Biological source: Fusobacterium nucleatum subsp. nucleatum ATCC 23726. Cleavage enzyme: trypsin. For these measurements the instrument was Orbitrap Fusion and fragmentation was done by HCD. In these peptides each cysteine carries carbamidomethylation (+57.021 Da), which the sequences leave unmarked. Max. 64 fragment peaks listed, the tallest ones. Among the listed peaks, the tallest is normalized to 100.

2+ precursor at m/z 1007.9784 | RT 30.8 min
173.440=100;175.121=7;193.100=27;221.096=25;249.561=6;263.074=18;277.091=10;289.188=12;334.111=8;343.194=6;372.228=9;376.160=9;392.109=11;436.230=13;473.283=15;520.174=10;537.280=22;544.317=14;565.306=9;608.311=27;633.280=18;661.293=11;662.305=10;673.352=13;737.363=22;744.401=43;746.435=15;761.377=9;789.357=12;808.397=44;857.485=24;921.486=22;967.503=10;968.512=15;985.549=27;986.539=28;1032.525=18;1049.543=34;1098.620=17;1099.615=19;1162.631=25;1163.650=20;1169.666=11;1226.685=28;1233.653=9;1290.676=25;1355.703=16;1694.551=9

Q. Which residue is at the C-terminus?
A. K, that is, lysine.

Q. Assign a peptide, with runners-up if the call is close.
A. GYIDM(ox)EGAIQIAEATM(ox)AAK
P(correct): 0.99
Close rivals: nothing close

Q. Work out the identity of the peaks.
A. y3 at 289.188, y4 at 436.230, y5 at 537.280, y6 at 608.311, y7 at 737.363, y8 at 808.397, y9 at 921.486, y10 at 1049.543, y11 at 1162.631, y12 at 1233.653, y13 at 1290.676, b2 at 221.096, y4-CH4SO at 372.228, y6-CH4SO at 544.317, y8-CH4SO at 744.401, y9-CH4SO at 857.485, y10-CH4SO at 985.549, y10-NH3 at 1032.525, y12-CH4SO at 1169.666, y13-CH4SO at 1226.685, b6-CH4SO at 661.293, b8-CH4SO at 789.357, a2 at 193.100, internal M(ox)EG at 334.111, internal IDM(ox) at 376.160